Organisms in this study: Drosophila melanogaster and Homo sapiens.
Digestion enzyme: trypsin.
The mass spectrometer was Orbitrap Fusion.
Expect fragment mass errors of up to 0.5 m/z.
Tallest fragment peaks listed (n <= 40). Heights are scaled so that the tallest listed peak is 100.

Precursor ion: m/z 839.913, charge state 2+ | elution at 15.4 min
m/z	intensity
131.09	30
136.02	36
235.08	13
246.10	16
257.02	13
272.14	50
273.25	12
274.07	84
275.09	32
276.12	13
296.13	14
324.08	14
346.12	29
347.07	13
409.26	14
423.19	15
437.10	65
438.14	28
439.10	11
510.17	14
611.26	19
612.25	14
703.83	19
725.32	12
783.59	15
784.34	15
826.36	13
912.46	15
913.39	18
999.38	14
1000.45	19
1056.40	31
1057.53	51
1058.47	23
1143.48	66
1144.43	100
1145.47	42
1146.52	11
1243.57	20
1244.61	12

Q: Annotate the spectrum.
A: 272.14 = y2+; 409.26 = y3+; 510.17 = y4+; 611.26 = y5+; 912.46 = y8+; 999.38 = y9+; 1056.40 = y10+; 1143.48 = y11+; 703.83 = y13++; 783.59 = y14++; 274.07 = b2+; 437.10 = b3+; 257.02 = b2-NH3+; 246.10 = a2+; 136.02 = imm Y

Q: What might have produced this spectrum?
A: IC[+57.0215]YVSGSSTLTTHPR
Assignment confidence: 99%

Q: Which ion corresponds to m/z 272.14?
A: The ion observed at m/z 272.14 is y2+. It represents the last 2 residues (PR), charge 1+.

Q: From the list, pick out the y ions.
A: y2, y3, y4, y5, y8, y9, y10, y11, y13 and y14.

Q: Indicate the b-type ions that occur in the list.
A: b2 and b3.

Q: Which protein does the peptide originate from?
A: Integrator complex subunit 9 (IntS9, Q95TS5, Drosophila melanogaster), residues 233 to 247.